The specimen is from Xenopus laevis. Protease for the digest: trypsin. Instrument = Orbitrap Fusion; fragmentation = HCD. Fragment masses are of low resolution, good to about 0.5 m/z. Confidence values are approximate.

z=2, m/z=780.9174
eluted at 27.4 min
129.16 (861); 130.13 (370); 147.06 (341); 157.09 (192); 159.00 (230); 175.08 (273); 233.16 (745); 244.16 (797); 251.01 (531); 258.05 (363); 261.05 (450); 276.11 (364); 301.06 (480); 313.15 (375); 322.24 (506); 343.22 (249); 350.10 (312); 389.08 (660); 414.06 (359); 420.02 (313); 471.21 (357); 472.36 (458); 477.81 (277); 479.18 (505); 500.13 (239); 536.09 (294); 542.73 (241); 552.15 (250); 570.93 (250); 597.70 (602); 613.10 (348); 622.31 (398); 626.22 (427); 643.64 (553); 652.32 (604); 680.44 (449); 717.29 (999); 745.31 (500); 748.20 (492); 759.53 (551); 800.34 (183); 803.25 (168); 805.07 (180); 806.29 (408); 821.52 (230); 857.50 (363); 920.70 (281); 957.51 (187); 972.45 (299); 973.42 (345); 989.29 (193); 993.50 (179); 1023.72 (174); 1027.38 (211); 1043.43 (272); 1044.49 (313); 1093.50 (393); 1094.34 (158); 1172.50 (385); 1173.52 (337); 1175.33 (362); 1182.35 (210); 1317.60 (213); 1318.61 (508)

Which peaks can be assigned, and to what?
y1 at 147.06; y2 at 244.16; y3 at 343.22; y4 at 471.21; y8 at 857.50; y9 at 972.45; y10 at 1043.43; y11 at 1172.50; b2 at 261.05; b3 at 389.08; b7 at 805.07; b12 at 1317.60; y9-H2O^2+ at 477.81; b4-H2O at 500.13; a2 at 233.16; y11 isotope at 1173.52

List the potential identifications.
IFQEADTPTSKVPK
How sure: 99%

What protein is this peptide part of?
ribonucleoside-diphosphate reductase (rrm2.2.L, Q801Q4), residues 47 to 60 (other genes whose proteins hold it: 1).

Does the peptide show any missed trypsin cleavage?
Yes: after K11 (1 in all).